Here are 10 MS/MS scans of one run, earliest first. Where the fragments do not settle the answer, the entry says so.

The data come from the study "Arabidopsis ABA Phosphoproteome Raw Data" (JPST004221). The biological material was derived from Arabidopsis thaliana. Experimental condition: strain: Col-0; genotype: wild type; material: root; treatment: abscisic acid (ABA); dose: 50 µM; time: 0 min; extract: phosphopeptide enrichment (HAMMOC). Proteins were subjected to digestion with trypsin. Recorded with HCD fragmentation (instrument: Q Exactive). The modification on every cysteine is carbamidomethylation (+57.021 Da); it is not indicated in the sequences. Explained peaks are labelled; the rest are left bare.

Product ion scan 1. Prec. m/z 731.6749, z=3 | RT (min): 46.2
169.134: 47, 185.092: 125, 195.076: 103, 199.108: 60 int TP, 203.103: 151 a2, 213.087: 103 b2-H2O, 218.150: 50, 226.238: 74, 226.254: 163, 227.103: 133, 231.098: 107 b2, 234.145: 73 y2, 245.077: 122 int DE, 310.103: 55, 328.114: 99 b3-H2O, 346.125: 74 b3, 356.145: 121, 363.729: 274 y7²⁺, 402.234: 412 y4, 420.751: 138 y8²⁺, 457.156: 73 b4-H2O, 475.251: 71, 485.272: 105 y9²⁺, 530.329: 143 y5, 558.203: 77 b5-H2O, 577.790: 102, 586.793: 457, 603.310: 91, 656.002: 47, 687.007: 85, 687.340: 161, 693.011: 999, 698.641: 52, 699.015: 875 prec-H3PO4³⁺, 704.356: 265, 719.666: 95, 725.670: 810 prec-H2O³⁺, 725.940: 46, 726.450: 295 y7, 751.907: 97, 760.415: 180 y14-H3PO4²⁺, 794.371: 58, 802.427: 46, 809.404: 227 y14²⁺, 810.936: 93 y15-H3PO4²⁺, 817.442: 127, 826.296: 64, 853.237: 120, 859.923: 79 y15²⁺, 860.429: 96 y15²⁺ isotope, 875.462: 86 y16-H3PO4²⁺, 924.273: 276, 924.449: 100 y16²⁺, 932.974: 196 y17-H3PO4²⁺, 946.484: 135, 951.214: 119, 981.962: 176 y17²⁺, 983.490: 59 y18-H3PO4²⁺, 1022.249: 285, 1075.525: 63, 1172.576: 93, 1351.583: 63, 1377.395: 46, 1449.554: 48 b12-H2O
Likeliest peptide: ETDETPRIS(+79.97)DENPVKPASK - 98%

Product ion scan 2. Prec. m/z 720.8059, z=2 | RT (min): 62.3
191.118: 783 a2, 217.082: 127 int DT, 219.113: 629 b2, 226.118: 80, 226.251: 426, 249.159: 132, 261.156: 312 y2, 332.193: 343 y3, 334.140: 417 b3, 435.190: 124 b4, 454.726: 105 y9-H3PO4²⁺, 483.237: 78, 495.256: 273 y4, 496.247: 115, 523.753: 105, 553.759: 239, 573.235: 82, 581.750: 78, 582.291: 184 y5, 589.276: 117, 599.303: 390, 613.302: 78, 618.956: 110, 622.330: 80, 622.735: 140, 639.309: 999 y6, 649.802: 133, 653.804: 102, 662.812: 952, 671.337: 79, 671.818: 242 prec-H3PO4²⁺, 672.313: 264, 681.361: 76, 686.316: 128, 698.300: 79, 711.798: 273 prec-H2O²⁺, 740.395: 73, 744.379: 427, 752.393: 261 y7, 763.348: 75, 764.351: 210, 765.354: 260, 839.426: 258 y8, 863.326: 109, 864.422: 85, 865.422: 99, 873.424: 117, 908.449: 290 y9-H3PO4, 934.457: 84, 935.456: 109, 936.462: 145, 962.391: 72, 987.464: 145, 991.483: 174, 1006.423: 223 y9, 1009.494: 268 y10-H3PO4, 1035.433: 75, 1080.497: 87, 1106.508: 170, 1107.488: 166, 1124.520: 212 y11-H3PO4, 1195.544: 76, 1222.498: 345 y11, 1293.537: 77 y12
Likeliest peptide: FADTS(+79.97)SLGSYANK - 95%

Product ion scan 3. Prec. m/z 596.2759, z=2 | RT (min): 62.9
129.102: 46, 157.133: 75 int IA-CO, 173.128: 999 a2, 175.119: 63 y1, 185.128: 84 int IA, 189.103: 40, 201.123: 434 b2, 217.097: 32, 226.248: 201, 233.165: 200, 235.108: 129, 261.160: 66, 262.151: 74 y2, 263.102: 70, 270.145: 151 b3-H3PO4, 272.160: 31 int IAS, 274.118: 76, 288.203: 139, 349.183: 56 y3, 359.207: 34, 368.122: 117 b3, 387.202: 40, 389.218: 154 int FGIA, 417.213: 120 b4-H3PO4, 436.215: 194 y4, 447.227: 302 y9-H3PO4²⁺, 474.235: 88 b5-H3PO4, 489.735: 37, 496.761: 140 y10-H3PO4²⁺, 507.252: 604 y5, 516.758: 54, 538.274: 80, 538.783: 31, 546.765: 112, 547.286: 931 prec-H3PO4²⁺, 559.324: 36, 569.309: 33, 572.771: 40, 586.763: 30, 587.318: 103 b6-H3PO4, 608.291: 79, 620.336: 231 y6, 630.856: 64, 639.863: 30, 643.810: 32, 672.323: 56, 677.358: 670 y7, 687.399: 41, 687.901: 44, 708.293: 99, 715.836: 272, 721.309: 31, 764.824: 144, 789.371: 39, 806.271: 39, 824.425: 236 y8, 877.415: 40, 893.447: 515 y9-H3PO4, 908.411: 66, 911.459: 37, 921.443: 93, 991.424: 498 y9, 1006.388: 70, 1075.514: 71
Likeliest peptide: TVS(+79.97)FGIASSSR - 99%

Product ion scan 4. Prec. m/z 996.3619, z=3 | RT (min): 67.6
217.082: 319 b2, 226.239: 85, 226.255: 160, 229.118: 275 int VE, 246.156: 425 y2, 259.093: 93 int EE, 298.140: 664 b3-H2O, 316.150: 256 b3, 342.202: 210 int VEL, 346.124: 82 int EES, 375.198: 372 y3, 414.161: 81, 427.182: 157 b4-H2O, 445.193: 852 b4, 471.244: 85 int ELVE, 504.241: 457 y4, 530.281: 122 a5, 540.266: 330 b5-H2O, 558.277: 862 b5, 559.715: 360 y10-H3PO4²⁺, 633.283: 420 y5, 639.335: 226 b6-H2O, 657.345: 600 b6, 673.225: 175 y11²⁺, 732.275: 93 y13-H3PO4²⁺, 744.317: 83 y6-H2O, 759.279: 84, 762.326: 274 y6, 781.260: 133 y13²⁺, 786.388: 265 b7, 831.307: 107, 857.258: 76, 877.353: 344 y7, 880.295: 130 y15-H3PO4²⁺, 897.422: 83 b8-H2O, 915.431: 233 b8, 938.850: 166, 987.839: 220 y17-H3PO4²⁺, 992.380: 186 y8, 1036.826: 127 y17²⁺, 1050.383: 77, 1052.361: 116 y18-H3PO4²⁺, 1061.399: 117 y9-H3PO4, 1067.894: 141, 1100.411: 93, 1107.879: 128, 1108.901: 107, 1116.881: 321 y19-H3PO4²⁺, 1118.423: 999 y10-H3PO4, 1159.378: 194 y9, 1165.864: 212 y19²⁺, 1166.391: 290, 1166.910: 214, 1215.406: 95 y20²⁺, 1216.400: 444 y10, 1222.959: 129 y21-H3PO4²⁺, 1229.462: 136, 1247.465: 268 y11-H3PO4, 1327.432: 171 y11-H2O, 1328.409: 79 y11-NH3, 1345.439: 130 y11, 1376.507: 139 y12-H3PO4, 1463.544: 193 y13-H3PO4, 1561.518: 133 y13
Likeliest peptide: DTVELVEESQS(+79.97)ESEEGS(+79.97)DDEEEEAR - 80%; alternatively DTVELVEES(+79.97)QSESEEGS(+79.97)DDEEEEAR - 20%
Localization is not certain.

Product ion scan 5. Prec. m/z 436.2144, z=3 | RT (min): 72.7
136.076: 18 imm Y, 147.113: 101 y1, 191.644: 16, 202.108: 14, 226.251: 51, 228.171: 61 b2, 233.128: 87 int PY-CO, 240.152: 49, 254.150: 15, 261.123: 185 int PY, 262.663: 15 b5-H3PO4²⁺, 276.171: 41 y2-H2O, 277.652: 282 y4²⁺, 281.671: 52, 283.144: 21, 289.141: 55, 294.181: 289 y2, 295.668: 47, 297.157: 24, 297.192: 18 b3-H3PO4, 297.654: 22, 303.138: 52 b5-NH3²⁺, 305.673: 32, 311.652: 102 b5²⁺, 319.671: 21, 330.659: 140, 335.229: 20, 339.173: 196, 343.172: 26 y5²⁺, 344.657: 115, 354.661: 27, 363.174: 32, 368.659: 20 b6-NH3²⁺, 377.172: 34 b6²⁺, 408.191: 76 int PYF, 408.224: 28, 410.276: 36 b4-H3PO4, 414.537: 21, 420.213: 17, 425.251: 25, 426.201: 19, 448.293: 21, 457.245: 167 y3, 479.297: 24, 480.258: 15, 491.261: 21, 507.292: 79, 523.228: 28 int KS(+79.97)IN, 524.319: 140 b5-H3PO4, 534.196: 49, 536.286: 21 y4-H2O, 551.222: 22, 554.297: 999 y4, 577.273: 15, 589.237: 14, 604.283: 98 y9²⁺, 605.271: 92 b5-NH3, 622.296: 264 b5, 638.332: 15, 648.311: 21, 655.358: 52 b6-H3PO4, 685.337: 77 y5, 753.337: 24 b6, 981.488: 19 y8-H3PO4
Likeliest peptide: VKS(+79.97)INMPYFK - 99%

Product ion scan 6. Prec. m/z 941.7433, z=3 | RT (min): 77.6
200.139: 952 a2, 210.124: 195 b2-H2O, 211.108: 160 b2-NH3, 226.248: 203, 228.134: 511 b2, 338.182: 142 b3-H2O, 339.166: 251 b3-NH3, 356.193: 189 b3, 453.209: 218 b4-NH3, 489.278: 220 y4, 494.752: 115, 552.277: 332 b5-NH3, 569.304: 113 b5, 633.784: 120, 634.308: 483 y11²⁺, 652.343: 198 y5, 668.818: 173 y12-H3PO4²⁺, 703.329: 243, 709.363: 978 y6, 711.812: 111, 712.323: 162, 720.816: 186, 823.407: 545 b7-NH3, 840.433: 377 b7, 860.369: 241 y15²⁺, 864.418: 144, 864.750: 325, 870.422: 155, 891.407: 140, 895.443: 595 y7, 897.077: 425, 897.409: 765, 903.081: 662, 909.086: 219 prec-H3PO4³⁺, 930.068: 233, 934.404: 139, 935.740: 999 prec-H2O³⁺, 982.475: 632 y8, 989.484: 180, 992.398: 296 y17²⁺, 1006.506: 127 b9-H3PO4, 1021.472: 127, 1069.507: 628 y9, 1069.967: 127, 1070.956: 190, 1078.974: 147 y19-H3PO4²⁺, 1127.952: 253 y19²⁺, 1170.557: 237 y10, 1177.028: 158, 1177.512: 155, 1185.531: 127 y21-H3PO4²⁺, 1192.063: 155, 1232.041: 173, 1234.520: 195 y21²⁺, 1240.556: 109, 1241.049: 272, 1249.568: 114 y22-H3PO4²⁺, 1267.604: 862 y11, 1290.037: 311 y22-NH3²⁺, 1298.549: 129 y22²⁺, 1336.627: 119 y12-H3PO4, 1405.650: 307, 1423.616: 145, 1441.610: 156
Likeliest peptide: QVQNVDRPS(+79.97)PTSS(+79.97)PTSSWGYNSLR - 80%; alternatively QVQNVDRPSPTS(+79.97)S(+79.97)PTSSWGYNSLR - 10%; alternatively QVQNVDRPSPT(+79.97)SS(+79.97)PTSSWGYNSLR - 5%
Localization is not certain.

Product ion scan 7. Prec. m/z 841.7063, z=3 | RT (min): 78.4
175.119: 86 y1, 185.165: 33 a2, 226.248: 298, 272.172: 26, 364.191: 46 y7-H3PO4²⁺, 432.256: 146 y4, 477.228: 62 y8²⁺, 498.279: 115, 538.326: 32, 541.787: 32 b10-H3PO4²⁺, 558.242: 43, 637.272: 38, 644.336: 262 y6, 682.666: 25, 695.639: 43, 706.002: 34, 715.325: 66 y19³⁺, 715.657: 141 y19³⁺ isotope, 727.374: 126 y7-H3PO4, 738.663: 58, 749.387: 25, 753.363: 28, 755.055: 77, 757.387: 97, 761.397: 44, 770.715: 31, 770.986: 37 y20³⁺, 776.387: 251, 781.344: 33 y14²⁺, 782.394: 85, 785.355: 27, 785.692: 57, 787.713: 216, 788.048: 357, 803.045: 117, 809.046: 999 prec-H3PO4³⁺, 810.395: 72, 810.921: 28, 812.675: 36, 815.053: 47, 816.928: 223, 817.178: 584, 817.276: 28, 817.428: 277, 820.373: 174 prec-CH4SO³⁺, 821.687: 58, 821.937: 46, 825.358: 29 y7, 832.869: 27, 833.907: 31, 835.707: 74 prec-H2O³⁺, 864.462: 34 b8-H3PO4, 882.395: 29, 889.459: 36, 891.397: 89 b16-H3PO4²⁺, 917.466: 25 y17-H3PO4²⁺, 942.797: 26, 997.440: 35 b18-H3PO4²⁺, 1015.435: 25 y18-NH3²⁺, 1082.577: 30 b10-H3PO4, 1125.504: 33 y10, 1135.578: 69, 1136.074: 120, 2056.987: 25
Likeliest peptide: VLS(+79.97)PDRVDAFAM(+15.99)GDKT(+79.97)PDASVR - 90%

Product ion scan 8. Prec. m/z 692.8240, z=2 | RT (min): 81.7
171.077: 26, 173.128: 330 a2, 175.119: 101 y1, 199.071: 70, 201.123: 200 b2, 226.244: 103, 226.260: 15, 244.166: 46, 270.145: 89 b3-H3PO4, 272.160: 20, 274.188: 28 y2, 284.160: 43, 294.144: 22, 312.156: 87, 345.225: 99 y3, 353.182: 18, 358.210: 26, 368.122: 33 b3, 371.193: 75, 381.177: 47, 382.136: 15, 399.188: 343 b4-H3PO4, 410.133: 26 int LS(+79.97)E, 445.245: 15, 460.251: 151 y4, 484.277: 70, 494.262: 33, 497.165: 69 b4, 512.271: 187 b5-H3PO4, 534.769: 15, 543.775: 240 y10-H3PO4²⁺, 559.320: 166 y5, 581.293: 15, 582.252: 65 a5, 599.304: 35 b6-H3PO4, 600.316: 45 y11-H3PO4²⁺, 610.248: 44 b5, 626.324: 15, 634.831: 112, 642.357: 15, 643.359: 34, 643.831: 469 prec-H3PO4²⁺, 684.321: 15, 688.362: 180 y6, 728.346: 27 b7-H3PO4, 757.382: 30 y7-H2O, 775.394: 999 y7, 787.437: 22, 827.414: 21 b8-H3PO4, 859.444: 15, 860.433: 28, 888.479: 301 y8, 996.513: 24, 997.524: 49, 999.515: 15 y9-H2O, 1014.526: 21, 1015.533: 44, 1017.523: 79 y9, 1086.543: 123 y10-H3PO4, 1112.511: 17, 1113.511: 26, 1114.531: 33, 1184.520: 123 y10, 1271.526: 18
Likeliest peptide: SLS(+79.97)EISEVDAVR - 99%

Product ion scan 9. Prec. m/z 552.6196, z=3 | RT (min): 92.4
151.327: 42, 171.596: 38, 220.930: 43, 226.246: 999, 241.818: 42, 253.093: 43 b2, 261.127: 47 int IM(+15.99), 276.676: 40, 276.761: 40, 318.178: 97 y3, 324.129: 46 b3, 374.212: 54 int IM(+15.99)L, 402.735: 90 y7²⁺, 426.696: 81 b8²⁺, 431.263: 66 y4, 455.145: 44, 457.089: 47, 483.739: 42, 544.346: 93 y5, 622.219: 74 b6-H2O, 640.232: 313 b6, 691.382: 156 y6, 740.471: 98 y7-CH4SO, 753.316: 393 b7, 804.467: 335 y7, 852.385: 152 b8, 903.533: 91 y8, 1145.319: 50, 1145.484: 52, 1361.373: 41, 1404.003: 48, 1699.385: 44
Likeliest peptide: DHADSNIVIM(+15.99)LIGNK - 99%

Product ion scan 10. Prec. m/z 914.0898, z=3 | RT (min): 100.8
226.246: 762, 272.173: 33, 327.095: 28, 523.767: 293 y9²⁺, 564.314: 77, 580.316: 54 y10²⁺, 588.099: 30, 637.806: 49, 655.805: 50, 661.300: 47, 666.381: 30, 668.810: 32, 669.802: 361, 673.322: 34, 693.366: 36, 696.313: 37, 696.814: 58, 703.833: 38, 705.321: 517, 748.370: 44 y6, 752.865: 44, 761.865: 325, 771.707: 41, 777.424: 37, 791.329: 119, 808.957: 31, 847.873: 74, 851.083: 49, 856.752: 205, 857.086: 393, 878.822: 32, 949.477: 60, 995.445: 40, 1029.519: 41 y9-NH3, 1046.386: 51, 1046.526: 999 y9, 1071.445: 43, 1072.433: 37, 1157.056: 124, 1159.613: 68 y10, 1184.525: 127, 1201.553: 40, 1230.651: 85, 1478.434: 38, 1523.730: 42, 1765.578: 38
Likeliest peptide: FIQET(+79.97)DLS(+79.97)NLPYLQAVMKEGQR - 60%; alternatively anything else - 40%